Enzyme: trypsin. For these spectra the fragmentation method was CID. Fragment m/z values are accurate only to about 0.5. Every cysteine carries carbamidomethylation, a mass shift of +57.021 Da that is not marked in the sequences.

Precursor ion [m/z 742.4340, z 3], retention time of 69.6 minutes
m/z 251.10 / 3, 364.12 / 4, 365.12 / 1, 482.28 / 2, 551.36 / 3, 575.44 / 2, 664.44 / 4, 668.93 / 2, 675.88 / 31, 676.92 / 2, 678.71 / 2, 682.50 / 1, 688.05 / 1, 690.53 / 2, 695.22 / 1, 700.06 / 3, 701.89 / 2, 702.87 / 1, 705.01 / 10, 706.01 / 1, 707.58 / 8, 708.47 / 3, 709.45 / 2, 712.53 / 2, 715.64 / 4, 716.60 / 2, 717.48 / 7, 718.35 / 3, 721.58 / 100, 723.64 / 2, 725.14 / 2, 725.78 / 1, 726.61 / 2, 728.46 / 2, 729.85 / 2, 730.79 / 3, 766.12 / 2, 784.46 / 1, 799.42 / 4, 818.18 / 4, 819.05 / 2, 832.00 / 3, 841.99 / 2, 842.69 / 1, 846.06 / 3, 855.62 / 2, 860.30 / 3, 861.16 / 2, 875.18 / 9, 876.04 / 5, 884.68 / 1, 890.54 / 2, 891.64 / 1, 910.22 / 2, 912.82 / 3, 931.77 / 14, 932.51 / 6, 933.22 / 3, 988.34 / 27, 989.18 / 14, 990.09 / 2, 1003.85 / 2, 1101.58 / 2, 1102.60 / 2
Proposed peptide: IHLISMQSTIPYALRIQLK
Match probability: 0.99
Mods: none | Chemical formula: C102H173N27O26S | Precursor error: +1.6 ppm | Explained intensity: 22% | Bond coverage: 6 of 18 | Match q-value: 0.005 | Precursor neutral mass: 2224.280 Da | Order not shown by the fragments: S5-Q7, S8-I10, P11-K19
Identified fragments:
m/z 251.10 / 3 (b2+), 364.12 / 4 (b3+), 365.12 / 1 (b3+ M+1), 482.28 / 2 (none), 551.36 / 3 (y9++), 575.44 / 2 (none), 664.44 / 4 (none), 668.93 / 2 (none), 675.88 / 31 (none), 676.92 / 2 (none), 678.71 / 2 (none), 682.50 / 1 (none), 688.05 / 1 (none), 690.53 / 2 (none), 695.22 / 1 (none), 700.06 / 3 (none), 701.89 / 2 (y12++), 702.87 / 1 (none), 705.01 / 10 (y18+++), 706.01 / 1 (none), 707.58 / 8 (none), 708.47 / 3 (none), 709.45 / 2 (none), 712.53 / 2 (none), 715.64 / 4 (none), 716.60 / 2 (none), 717.48 / 7 (none), 718.35 / 3 (none), 721.58 / 100 (none), 723.64 / 2 (none), 725.14 / 2 (none), 725.78 / 1 (none), 726.61 / 2 (none), 728.46 / 2 (none), 729.85 / 2 (none), 730.79 / 3 (none), 766.12 / 2 (none), 784.46 / 1 (none), 799.42 / 4 (none), 818.18 / 4 (none), 819.05 / 2 (none), 832.00 / 3 (none), 841.99 / 2 (none), 842.69 / 1 (none), 846.06 / 3 (none), 855.62 / 2 (none), 860.30 / 3 (none), 861.16 / 2 (none), 875.18 / 9 (y15++), 876.04 / 5 (none), 884.68 / 1 (none), 890.54 / 2 (none), 891.64 / 1 (none), 910.22 / 2 (none), 912.82 / 3 (none), 931.77 / 14 (y16++), 932.51 / 6 (none), 933.22 / 3 (none), 988.34 / 27 (y17++), 989.18 / 14 (none), 990.09 / 2 (none), 1003.85 / 2 (none), 1101.58 / 2 (y9+), 1102.60 / 2 (none)